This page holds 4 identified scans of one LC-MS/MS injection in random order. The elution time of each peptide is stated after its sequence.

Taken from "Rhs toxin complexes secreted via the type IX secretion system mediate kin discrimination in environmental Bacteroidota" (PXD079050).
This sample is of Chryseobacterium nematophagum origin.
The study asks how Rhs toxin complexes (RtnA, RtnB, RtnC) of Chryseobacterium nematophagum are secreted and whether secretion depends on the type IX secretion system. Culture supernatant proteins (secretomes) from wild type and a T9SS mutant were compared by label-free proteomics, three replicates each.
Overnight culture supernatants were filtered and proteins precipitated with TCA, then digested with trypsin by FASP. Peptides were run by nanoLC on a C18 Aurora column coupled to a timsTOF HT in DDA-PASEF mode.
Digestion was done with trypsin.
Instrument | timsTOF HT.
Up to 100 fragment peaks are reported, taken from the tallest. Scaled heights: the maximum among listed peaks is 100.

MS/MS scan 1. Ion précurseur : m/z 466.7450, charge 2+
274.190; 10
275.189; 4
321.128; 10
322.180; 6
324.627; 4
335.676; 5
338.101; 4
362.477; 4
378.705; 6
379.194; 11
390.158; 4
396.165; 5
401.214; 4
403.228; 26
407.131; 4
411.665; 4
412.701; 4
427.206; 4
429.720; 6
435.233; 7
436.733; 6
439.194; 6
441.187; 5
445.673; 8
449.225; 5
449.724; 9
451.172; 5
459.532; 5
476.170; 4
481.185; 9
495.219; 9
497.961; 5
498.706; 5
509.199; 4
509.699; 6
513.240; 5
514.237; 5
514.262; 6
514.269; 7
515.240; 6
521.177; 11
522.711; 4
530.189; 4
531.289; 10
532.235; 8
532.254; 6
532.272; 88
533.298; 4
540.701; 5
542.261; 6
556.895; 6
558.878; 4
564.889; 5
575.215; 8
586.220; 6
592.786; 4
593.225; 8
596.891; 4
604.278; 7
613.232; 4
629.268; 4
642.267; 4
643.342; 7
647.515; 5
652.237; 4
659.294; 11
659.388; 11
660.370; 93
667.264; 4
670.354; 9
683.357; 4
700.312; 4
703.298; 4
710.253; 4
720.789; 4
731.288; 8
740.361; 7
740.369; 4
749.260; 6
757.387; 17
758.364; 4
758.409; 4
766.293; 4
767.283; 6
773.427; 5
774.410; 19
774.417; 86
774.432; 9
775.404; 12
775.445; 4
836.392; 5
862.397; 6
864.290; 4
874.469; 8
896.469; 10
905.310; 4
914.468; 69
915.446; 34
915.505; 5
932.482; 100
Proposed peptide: GTNKQ(deam)EVR (prob. 0.99)
What each peak is: p (932.482) | y5 (660.370) | y4 (532.272) | y3 (403.228) | y6 (774.410) | y6-NH3 (757.387) | y6-NH3 2+ (379.194) | b6 (659.294) | y2 (274.190) | b7-H2O (740.361) | y5-NH3 (643.342) | y6-H2O 2+ (378.705) | y4-NH3 (515.240) | y5-NH3 2+ (322.180) | y7-NH3 2+ (429.720) | y4-H2O (514.262) | b5-NH3 (513.240) | b7 (758.364) | b4 (401.214) | b6-NH3 (642.267)
RT (min): 12.7

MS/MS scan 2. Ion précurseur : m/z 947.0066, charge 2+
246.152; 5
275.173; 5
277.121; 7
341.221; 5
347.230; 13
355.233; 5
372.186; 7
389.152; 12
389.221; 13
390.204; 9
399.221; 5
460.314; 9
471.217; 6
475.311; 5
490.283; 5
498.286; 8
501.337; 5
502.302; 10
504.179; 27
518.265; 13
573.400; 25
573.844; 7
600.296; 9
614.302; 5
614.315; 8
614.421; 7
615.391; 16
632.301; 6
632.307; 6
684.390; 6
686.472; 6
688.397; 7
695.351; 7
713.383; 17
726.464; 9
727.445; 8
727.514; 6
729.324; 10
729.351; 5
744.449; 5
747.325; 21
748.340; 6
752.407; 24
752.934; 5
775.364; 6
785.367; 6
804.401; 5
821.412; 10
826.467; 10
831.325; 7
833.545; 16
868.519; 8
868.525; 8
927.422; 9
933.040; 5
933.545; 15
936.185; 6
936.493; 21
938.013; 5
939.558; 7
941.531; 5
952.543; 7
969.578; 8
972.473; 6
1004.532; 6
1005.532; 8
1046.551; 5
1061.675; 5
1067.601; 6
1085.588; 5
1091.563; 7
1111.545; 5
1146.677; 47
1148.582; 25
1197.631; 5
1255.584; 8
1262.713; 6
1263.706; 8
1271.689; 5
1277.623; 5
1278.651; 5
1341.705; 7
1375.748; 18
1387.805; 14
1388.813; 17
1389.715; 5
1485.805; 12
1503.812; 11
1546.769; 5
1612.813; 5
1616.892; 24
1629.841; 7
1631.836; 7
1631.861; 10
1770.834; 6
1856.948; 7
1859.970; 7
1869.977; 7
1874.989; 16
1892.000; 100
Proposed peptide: EFLQNN(deam)PSEFILLSIK (prob. 0.95)
What each peak is: y10 (1146.677) | y5 (573.400) | y14 (1616.892) | y13 2+ (752.407) | b6 (747.325) | y12 (1375.748) | y7 (833.545) | b4 (518.265) | y3 (347.230) | FLQ internal (389.221) | y13-H2O (1485.805) | y13 (1503.812) | b6-H2O (729.324) | y4 (460.314) | b3 (390.204) | b2 (277.121) | y10 2+ (573.844) | b3-H2O (372.186) | y6 (686.472) | LQNN(deam) internal (471.217) | b5 (632.307) | b13 (1546.769) | b5-H2O (614.302) | p-H2O 2+ (938.013)
RT (min): 61.6

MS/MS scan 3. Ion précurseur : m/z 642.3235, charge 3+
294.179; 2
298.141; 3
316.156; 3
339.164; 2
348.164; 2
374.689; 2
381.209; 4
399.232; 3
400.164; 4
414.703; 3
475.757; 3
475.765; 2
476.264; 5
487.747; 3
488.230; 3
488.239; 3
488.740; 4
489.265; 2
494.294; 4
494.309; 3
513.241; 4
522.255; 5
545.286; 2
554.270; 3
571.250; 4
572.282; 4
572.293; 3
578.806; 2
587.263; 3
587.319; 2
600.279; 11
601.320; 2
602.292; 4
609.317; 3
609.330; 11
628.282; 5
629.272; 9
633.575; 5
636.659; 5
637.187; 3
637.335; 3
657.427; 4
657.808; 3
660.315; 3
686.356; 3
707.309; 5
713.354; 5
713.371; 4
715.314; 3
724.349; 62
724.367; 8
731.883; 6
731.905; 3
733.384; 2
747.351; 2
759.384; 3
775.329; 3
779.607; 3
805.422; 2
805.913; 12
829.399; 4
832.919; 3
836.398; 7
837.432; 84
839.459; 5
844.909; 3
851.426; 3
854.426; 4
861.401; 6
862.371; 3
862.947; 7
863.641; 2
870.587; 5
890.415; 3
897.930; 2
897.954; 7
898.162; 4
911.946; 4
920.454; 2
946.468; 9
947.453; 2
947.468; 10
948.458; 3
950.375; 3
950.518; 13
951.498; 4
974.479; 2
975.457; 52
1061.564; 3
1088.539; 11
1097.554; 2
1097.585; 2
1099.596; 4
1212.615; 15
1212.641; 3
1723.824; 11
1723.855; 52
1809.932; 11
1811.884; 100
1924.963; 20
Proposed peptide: LSDFHIN(deam)FILDDISFK (prob. 0.99)
What each peak is: y15 (1811.884) | y7 (837.432) | y6 (724.349) | b8 (975.457) | p (1924.963) | y10 (1212.615) | y8 (950.518) | b5 (600.279) | y5 (609.330) | b9 (1088.539) | a8 (947.468) | y14 2+ (862.947) | y12 2+ (731.883) | p-NH3 3+ (636.659) | b6 (713.354) | y4 (494.294) | DFH internal (400.164) | a5 (572.282) | y14-NH3 2+ (854.426) | y3 (381.209) | b3-H2O (298.141) | b3 (316.156) | b7 2+ (414.703) | b8 2+ (488.230) | y13 2+ (805.422) | y15-NH3 2+ (897.930) | y8 2+ (475.765) | b10 2+ (601.320) | y9 (1097.585) | y2 (294.179)
RT (min): 61.2

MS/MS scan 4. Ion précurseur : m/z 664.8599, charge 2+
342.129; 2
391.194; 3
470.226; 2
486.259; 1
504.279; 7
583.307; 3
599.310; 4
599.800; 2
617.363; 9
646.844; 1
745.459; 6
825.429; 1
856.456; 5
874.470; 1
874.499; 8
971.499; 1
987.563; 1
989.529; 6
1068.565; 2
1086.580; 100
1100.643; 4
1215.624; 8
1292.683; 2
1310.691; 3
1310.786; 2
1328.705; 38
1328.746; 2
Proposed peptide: IEPDEKIITDR (prob. 0.99)
What each peak is: y9 (1086.580) | p (1328.705) | y5 (617.363) | y10 (1215.624) | y7 (874.499) | y4 (504.279) | y6 (745.459) | y8 (989.529) | y10-H2O 2+ (599.310) | PDEKI internal (583.307) | y3 (391.194) | PDEK internal (470.226) | EPD internal (342.129) | y10-NH3 2+ (599.800) | y9-H2O (1068.565) | b7 (825.429) | DEKI internal (486.259)
RT (min): 27.8